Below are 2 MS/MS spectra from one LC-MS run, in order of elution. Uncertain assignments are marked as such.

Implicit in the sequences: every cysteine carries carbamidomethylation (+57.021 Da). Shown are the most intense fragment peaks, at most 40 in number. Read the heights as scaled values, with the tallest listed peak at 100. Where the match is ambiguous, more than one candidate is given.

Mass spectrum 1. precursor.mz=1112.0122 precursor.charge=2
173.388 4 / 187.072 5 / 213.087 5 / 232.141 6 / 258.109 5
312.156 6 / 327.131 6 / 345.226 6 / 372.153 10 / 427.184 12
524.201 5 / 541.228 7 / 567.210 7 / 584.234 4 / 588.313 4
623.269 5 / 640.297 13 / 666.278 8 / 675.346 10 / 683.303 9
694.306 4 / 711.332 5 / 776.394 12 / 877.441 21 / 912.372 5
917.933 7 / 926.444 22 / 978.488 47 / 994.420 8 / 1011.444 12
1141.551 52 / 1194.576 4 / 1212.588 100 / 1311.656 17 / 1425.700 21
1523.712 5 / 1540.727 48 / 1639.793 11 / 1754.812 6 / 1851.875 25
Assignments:
232.14: y2 +GR
345.23: y3 +L
588.31: y5 +NQ[Deamidated]
675.35: y6 +S
776.39: y7 +T
877.44: y8 +T
978.49: y9 +T
1141.55: y10 +Y
1212.59: y11 +A
1311.66: y12 +V
1425.70: y13 +N
1540.73: y14 +N[Deamidated]
1639.79: y15 +V
1754.81: y16 +D
1851.88: y17 +P
926.44: y17 2+
187.07: b2 +AD
258.11: b3 +A
372.15: b4 +N
584.23: b6 +PD
683.30: b7 +V
912.37: b9 +N[Deamidated]N
1011.44: b10 +V
1194.58: y11-H2O
1523.71: y14-NH3
917.93: y17-NH3 2+
567.21: b6-NH3
666.28: b7-NH3
994.42: b10-NH3
213.09: int PD
312.16: int PDV
327.13: int NPD
427.18: int PDVN[Deamidated]
541.23: int PDVN[Deamidated]N
640.30: int PDVN[Deamidated]NV
Peptide candidates:
- ADANPDVN[Deamidated]NVAYTTTSNQ[Deamidated]LGR (65%)
- ADANPDVN[Deamidated]NVAYTTTSN[Deamidated]QLGR (35%)
Localization is not certain.
Measured neutral mass: 2222.010 Da

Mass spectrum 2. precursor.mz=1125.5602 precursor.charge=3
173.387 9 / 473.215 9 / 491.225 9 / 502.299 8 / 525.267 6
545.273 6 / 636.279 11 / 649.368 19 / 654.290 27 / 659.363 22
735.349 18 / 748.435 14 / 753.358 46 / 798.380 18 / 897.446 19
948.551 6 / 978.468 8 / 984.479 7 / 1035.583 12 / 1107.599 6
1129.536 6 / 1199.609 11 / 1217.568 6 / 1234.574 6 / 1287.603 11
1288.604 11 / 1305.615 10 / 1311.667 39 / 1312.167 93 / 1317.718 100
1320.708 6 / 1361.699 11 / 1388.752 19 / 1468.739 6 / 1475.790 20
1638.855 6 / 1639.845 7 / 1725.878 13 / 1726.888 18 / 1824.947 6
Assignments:
502.30: y4
649.37: y5 +F
748.44: y6 +V
948.55: y8 +TV
1035.58: y9 +S
1317.72: y12 +PNA
659.36: y12 2+
1388.75: y13 +A
1475.79: y14 +S
1638.86: y15 +Y
1725.88: y16 +S
1824.95: y17 +V
1311.67: y25 2+
491.23: b5
654.29: b6 +Y
753.36: b7 +V
978.47: b10 +PGA
473.22: b5-H2O
636.28: b6-H2O
735.35: b7-H2O
525.27: int PDNVV
1312.17: y25 2+ isotope
1639.85: y15 isotope
1726.89: y16 isotope
Peptide candidates:
- SAW[Trp->Kynurenin]AAYVPGAFPDNVVSYSAPNASTVVFQLNK (35%)
- none of these (65%)
Measured neutral mass: 3373.659 Da

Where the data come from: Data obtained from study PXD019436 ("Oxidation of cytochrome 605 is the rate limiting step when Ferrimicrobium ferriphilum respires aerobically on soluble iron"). The sample material stems from Ferrimicrobium acidiphilum DSM 19497. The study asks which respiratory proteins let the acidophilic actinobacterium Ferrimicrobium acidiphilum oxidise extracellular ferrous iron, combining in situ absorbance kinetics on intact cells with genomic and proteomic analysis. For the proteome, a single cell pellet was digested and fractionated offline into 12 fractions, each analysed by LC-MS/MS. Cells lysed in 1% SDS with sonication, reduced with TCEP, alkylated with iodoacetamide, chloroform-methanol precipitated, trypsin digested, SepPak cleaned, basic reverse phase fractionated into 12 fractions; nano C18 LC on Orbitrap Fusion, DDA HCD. Conditions of this sample: run type: fraction series; strain: DSM 19497; material: cells; fraction: basic reverse phase fraction 04. enzyme=trypsin. Spectra were recorded on Orbitrap Fusion using HCD fragmentation.